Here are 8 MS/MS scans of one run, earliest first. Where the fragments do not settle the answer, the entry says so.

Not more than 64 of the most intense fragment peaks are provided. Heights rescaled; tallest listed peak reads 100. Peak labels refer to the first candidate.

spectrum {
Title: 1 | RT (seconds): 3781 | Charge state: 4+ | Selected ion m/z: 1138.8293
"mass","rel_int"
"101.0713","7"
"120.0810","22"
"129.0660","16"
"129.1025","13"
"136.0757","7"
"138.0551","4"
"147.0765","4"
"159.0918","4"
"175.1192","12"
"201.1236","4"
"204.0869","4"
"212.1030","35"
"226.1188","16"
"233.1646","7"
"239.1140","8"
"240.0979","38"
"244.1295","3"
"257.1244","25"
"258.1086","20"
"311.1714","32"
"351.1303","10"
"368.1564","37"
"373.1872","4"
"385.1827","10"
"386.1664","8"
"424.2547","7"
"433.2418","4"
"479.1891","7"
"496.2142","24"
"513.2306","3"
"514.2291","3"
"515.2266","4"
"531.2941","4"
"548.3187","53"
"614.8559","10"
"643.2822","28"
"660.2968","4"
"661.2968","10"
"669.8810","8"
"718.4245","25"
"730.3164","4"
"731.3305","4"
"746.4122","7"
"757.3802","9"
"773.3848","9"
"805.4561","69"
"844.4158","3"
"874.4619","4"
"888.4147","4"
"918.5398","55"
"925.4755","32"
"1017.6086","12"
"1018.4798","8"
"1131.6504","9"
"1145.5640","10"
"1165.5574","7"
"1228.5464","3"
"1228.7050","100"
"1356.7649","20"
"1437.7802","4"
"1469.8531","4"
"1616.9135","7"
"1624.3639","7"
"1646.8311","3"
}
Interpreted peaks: y1 +R at 175.1192, y4 +PIY at 548.3187, y6 +GI at 718.4245, y7 +S at 805.4561, y8 +I at 918.5398, y9 +V at 1017.6086, y10 +N at 1131.6504, y11 +P at 1228.7050, y11 2+ at 614.8559, y12 +Q at 1356.7649, y13 +I at 1469.8531, y14 +F at 1616.9135, y26 2+ at 1437.7802, b2 +QQ at 257.1244, b3 +Q at 385.1827, b4 +Q[Deamidated] at 514.2291, b5 +F at 661.2968, b15 2+ at 888.4147, y4-NH3 at 531.2941, y12-H2O 2+ at 669.8810, b2-H2O at 239.1140, b2-NH3 at 240.0979, b3-NH3 at 368.1564, b4-H2O at 496.2142, b5-H2O at 643.2822, b6-H2O at 730.3164, a1 at 101.0713, int GA at 129.0660, int SL at 201.1236, int PN at 212.1030, int PQ at 226.1188, int DK at 244.1295, int QQ[Deamidated] at 258.1086, int PNV at 311.1714, int PQF at 373.1872, int QQQ[Deamidated] at 386.1664, int PNVI at 424.2547, int PGASAE at 513.2306, Imm-F at 120.0810, Imm-Y at 136.0757
Peptide matches: {"QQQQ[Deamidated]FSSLDDKPQFPGASAEFIDKLEFIQPNVISGIPIYR": "40%", "Q[Deamidated]QQQFSSLDDKPQFPGASAEFIDKLEFIQPNVISGIPIYR": "20%", "QQQ[Deamidated]QFSSLDDKPQFPGASAEFIDKLEFIQPNVISGIPIYR": "15%", "QQQQFSSLDDKPQ[Deamidated]FPGASAEFIDKLEFIQPNVISGIPIYR": "5%"}
The doubt is over which residue is modified.
Taxon: Homo sapiens

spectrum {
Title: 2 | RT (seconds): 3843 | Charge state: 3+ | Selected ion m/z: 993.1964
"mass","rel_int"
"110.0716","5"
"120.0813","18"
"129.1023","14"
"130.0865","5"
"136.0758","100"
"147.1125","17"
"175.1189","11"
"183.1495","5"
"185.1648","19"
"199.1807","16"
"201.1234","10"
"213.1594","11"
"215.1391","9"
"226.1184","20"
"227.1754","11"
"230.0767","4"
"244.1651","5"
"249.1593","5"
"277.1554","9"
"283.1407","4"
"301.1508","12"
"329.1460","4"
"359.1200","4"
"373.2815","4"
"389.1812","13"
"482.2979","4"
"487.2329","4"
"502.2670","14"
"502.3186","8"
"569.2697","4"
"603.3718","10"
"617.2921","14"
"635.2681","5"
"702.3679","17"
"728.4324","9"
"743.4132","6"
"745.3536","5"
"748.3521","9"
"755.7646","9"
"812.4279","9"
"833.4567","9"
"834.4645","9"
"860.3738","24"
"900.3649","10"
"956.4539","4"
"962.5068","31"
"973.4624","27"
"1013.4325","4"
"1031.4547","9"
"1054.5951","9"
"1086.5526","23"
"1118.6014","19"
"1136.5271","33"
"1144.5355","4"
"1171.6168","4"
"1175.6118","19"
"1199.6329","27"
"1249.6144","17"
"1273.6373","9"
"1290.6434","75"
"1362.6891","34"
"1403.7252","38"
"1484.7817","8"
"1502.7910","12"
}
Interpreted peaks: y1 +K at 147.1125, y3 +LL at 373.2815, y4 +E at 502.3186, y5 +T at 603.3718, y7 +ET at 833.4567, y8 +E at 962.5068, y10 +GV at 1118.6014, y11 +G at 1175.6118, y12 +N[Deamidated] at 1290.6434, y13 +I at 1403.7252, y13 2+ at 702.3679, y14 +V at 1502.7910, b2 +LL at 227.1754, b6 at 728.4324, b9 +DQD at 1086.5526, b10 +L at 1199.6329, b11 +Y at 1362.6891, y1-H2O at 129.1023, y1-NH3 at 130.0865, y12-NH3 at 1273.6373, y14-H2O at 1484.7817, a2 at 199.1807, int IV-CO at 185.1648, int IV at 213.1594, int PQ at 226.1184, int N[Deamidated]GG at 230.0767, int YL-CO at 249.1593, int YL at 277.1554, int N[Deamidated]GGV at 329.1460, int DQD at 359.1200, int PQY at 389.1812, int LPQY at 502.2670, int PQYLD at 617.2921, int PQYLDQ at 745.3536, Imm-Y at 136.0758, y7 13C at 834.4645
Peptide matches: {"LLPQYLDQDLYIVIN[Deamidated]GGVEETTELLK": "99%"}
PTMs: deamidation on N15
Precursor mass error: +3.0 ppm
Intensity explained: 70%
Taxon: Homo sapiens
Order not fixed by the main ion series: P3-L6, D7-D9, G17-V18, E20-T21

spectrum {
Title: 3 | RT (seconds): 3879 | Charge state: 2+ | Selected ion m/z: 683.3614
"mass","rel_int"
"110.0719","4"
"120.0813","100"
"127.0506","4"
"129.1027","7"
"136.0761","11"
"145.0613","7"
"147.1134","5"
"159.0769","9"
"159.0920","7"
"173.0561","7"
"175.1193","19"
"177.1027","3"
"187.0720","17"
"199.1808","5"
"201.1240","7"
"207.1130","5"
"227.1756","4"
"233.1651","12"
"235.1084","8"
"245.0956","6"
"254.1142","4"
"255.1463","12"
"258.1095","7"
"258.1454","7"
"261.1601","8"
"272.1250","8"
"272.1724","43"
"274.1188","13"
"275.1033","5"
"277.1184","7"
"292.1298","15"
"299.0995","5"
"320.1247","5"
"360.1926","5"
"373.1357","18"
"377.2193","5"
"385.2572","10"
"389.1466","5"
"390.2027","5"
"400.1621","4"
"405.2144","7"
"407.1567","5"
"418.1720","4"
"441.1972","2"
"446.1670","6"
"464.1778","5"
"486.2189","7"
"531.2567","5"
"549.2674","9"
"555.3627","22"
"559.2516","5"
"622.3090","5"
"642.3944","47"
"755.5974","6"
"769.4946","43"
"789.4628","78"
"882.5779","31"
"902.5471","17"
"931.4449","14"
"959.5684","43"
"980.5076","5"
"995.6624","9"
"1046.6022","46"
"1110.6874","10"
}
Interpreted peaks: y1 +R at 175.1193, y2 +P at 272.1724, y3 +I at 385.2572, y5 +GL at 555.3627, y6 +S at 642.3944, y7 +F at 789.4628, y8 +L at 902.5471, y9 +G at 959.5684, y10 +S at 1046.6022, b2 +N[Deamidated]G at 173.0561, b3 +F at 320.1247, b4 +S at 407.1567, b5 +G at 464.1778, y2-NH3 at 255.1463, b4-H2O at 389.1466, b5-H2O at 446.1670, b6-H2O at 559.2516, a2 at 145.0613, a3 at 292.1298, int LI-CO at 199.1808, int FS-CO at 207.1130, int LI at 227.1756, int LF-CO at 233.1651, int FS at 235.1084, int SGL at 258.1454, int LF at 261.1601, int FSGL at 405.2144, Imm-F at 120.0813
Peptide matches: {"N[Deamidated]GFSGLFSGLIPR": "98%"}
PTMs: deamidation on N1
Precursor mass error: -0.4 ppm
Intensity explained: 63%
Taxon: Homo sapiens
Order not fixed by the main ion series: N1-G2, G9-L10

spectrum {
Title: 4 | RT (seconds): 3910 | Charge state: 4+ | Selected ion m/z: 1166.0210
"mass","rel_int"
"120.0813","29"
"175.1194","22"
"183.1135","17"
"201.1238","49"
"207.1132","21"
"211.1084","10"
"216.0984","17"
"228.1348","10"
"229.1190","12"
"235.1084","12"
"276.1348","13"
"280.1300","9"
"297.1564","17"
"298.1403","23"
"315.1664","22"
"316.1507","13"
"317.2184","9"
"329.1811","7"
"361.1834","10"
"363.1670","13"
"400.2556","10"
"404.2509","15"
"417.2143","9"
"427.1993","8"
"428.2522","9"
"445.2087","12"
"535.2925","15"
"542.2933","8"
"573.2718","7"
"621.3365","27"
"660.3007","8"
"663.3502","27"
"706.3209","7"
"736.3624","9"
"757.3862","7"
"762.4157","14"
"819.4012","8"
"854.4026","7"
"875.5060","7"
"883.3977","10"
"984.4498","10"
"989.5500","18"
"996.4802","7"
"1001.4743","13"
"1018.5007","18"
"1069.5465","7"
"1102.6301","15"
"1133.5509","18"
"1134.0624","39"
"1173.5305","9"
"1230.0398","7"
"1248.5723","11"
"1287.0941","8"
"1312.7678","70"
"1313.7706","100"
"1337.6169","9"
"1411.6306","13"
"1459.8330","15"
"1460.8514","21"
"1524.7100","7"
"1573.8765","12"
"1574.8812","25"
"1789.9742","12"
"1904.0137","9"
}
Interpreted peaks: y1 +R at 175.1194, y3 +AD at 361.1834, y5 +FL at 621.3365, y6 +D at 736.3624, y7 +M[Oxidation] at 883.3977, y8 +L at 996.4802, y9 +H at 1133.5509, y10 +D at 1248.5723, y11 +Y at 1411.6306, y11 2+ at 706.3209, y12 +L at 1524.7100, y20 2+ at 1230.0398, b2 +EV at 229.1190, b3 +S at 316.1507, y7-CH4SO at 819.4012, y9-CH4SO at 1069.5465, b2-H2O at 211.1084, b3-H2O at 298.1403, b4-H2O at 445.2087, b5-H2O at 573.2718, b6-H2O at 660.3007, a2 at 201.1238, int TLN at 329.1811, int SFQ at 363.1670, Imm-F at 120.0813
Peptide matches: {"EVSFQSTGESEWKDTNYTLNTDSLDW[Dioxidation]ALYDHLM[Oxidation]DFLADR": "30%", "EVSFQSTGESEW[Dioxidation]KDTNYTLNTDSLDWALYDHLM[Oxidation]DFLADR": "5%"}
The doubt is over which residue is modified.

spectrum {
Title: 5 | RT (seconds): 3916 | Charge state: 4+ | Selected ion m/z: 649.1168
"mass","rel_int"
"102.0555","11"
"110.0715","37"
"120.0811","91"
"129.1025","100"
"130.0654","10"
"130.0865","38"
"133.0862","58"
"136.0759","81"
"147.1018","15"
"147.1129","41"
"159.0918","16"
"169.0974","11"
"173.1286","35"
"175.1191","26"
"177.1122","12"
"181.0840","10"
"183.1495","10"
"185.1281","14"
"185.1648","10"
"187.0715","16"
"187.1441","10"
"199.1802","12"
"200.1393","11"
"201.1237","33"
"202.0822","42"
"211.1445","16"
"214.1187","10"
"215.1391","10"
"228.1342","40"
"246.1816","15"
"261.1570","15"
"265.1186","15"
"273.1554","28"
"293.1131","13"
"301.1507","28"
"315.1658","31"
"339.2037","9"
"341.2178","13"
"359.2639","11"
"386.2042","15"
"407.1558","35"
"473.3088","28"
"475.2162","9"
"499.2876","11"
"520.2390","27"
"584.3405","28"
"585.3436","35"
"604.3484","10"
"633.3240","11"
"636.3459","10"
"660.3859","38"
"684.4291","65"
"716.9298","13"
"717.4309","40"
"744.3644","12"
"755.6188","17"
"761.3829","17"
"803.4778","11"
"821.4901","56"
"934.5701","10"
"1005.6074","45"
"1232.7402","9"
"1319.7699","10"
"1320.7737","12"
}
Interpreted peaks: y1 +K at 147.1129, y2 +V at 246.1816, y3 +L at 359.2639, y6 +PLD at 684.4291, y7 +H at 821.4901, y8 +L at 934.5701, y9 +A at 1005.6074, y11 +NL at 1232.7402, y12 +S at 1319.7699, y12 2+ at 660.3859, y13 2+ +L at 716.9298, b2 +YE at 293.1131, b3 +N at 407.1558, b4 +L at 520.2390, b5 +I at 633.3240, b7 +AG at 761.3829, y1-H2O at 129.1025, y1-NH3 at 130.0865, y7-H2O at 803.4778, b7-NH3 at 744.3644, a2 at 265.1186, int SGG at 202.0822, int GGV at 214.1187, int AGV at 228.1342, int GVSG at 301.1507, int LSN at 315.1658, int NLI at 341.2178, int SNLA at 386.2042, Imm-E at 102.0555, Imm-H at 110.0715, Imm-Y at 136.0759, y13 2+ 13C at 717.4309, y12 13C at 1320.7737
Peptide matches: {"YENLIAGVSGGVLSNLALHPLDLVK picked at isotope +1": "99%"}
PTMs: none
Intensity explained: 60%
Taxon: Homo sapiens
Order not fixed by the main ion series: Y1-E2, A6-G7, V8-V12, N15-L16, P20-D22

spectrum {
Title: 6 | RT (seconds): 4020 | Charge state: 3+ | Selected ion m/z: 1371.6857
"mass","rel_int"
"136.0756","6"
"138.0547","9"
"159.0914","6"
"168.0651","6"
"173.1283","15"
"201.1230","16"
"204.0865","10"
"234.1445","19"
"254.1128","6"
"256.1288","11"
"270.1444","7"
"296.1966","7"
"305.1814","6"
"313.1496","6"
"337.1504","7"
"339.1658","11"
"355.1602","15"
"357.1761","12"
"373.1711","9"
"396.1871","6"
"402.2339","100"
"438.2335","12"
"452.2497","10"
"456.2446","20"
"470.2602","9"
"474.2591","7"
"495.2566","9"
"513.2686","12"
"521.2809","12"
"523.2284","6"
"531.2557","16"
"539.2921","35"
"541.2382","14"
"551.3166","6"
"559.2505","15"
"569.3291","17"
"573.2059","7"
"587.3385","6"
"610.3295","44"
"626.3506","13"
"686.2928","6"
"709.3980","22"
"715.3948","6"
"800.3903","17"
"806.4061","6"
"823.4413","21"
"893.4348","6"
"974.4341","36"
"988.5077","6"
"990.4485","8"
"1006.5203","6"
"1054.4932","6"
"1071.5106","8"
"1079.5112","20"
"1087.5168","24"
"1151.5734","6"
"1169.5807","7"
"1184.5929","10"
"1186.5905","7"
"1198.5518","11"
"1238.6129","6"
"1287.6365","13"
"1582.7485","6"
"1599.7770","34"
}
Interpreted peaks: y2 +SK at 234.1445, y3 +A at 305.1814, y4 +P at 402.2339, y5 +H at 539.2921, y6 +A at 610.3295, y7 +V at 709.3980, y8 +N at 823.4413, y9 +C[Trioxidation] at 974.4341, y10 +I at 1087.5168, y11 +V at 1186.5905, y12 +T at 1287.6365, y15 +PSQ at 1599.7770, y15 2+ at 800.3903, y16 2+ +W at 893.4348, y20 2+ at 1079.5112, b2 +TV at 201.1230, b5 +SSV at 474.2591, b6 +L at 587.3385, b7 +Q at 715.3948, b10 +SGF at 1006.5203, b11 +Y at 1169.5807, y5-H2O at 521.2809, y8-NH3 at 806.4061, y15-NH3 at 1582.7485, b3-H2O at 270.1444, b4-H2O at 357.1761, b5-H2O at 456.2446, b6-H2O at 569.3291, b10-H2O at 988.5077, b11-H2O at 1151.5734, b12-H2O at 1238.6129, a2 at 173.1283, int PAS at 256.1288, int PSQ at 313.1496, int PSST at 373.1711, int PSQTV at 513.2686, int PSSTW at 559.2505, int PSQTVI at 626.3506, Imm-Y at 136.0756, Imm-W at 159.0914
Peptide matches: {"TVSSVLQSGFYSLSSLVTVPSSTWPSQTVIC[Trioxidation]NVAHPASK": "90%"}
PTMs: trioxidation on C31
Precursor mass error: -1.4 ppm
Intensity explained: 75%
Order not fixed by the main ion series: T1-V2, S3-V5, S8-F10, S12-V19, P20-T23, P25-Q27, S38-K39

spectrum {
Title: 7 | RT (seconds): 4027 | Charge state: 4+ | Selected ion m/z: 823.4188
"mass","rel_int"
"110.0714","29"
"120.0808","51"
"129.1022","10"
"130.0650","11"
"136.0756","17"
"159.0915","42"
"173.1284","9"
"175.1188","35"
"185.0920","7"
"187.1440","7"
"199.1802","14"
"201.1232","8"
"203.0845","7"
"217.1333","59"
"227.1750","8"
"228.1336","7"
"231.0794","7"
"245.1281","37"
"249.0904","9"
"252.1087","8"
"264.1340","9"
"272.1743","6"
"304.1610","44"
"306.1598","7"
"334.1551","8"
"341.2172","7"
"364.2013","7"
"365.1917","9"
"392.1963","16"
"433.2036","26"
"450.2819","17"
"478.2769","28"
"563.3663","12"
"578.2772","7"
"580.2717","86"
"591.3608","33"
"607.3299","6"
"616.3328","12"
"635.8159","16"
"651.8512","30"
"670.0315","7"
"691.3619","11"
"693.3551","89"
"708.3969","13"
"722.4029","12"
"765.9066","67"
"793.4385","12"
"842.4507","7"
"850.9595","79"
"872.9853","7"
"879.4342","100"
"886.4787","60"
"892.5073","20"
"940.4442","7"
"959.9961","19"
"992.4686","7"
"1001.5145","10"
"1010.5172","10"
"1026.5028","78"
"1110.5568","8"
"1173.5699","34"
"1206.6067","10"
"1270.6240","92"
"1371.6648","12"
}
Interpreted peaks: y1 +R at 175.1188, y2 +E at 304.1610, y3 +E at 433.2036, y4 +F at 580.2717, y5 +L at 693.3551, y6 +W at 879.4342, y7 +F at 1026.5028, y8 +F at 1173.5699, y9 +P at 1270.6240, y9 2+ at 635.8159, y10 +T at 1371.6648, b2 +LL at 227.1750, b3 +N at 341.2172, b4 +H at 478.2769, b5 +I at 591.3608, b6 +M at 722.4029, b7 +A at 793.4385, b8 +V at 892.5073, b11 2+ +TTH at 616.3328, b12 2+ +A at 651.8512, b13 2+ +L at 708.3969, b14 2+ +D at 765.9066, b16 2+ +LG at 850.9595, b17 2+ +A at 886.4787, b18 2+ +M[Oxidation] at 959.9961, b19 2+ +T at 1010.5172, b11-H2O 2+ at 607.3299, b16-NH3 2+ at 842.4507, b19-H2O 2+ at 1001.5145, a2 at 199.1802, a4 at 450.2819, a5 at 563.3663, int VT-CO at 173.1284, int VT at 201.1232, int MA at 203.0845, int PF-CO at 217.1333, int LN at 228.1336, int M[Oxidation]T-H2O at 231.0794, int PF at 245.1281, int M[Oxidation]T at 249.0904, int NH at 252.1087, int FW-CO at 306.1598, int FW at 334.1551, int LNH at 365.1917, int PFF at 392.1963, int PFFW at 578.2772, int PFFWL at 691.3619, Imm-H at 110.0714, Imm-F at 120.0808, Imm-W at 159.0915
Peptide matches: {"LLNHIMAVTTHALDLGAM[Oxidation]TPFFWLFEER picked at isotope +1": "99%"}
PTMs: oxidation on M18
Intensity explained: 92%
Taxon: Homo sapiens
Order not fixed by the main ion series: T9-H11, L15-G16

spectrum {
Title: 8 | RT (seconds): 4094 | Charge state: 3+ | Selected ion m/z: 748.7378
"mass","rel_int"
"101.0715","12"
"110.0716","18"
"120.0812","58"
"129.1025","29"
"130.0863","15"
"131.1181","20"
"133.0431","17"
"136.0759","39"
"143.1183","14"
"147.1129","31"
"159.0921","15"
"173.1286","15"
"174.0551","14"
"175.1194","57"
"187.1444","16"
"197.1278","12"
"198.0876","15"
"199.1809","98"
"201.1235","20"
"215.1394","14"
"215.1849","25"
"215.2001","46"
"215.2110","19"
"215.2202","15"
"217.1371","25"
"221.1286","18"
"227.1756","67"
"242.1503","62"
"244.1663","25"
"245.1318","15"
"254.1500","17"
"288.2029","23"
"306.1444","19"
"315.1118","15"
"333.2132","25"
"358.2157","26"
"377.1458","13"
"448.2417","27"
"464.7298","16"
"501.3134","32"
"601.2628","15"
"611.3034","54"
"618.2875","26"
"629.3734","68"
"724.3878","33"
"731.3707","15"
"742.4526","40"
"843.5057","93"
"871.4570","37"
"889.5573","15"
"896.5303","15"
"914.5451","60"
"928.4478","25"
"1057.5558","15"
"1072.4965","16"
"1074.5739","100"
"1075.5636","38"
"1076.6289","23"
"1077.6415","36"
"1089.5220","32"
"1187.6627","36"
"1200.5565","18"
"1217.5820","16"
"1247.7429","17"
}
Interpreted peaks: y1 +K at 147.1129, y3 +SV at 333.2132, y4 +D at 448.2417, y5 +Y at 611.3034, y6 +I at 724.3878, y7 +F at 871.4570, y8 +W[Dioxidation] at 1089.5220, y9 +Q at 1217.5820, b2 +II at 227.1756, b3 +M at 358.2157, b6 +IGT at 629.3734, b7 +L at 742.4526, b8 +T at 843.5057, b9 +A at 914.5451, y1-H2O at 129.1025, y1-NH3 at 130.0863, y8-NH3 at 1072.4965, y9-NH3 at 1200.5565, y18-NH3 2+ at 1057.5558, b9-H2O at 896.5303, a2 at 199.1809, int TL-CO at 187.1444, int TL-H2O at 197.1278, int TL at 215.1394, int IM-CO at 217.1371, int LQ at 242.1503, int IM at 245.1318, Imm-Q at 101.0715, Imm-F at 120.0812, Imm-Y at 136.0759, Imm-W at 159.0921
Peptide matches: {"IIMIGTLTALQW[Dioxidation]FIYDSVK": "90%"}
PTMs: dioxidation on W12
Precursor mass error: +0.2 ppm
Intensity explained: 57%
Order not fixed by the main ion series: I4-T6, S17-V18

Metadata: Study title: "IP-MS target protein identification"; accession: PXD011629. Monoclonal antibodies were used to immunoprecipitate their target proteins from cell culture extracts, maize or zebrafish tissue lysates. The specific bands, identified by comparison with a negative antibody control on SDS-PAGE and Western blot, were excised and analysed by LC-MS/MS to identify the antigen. Sample conditions: material: SDS-PAGE gel band of immunoprecipitate; treatment: immunoprecipitation with monoclonal antibody; extract: antibody pull-down, in-gel digest. Proteolysis: trypsin. Fragmentation mode: HCD.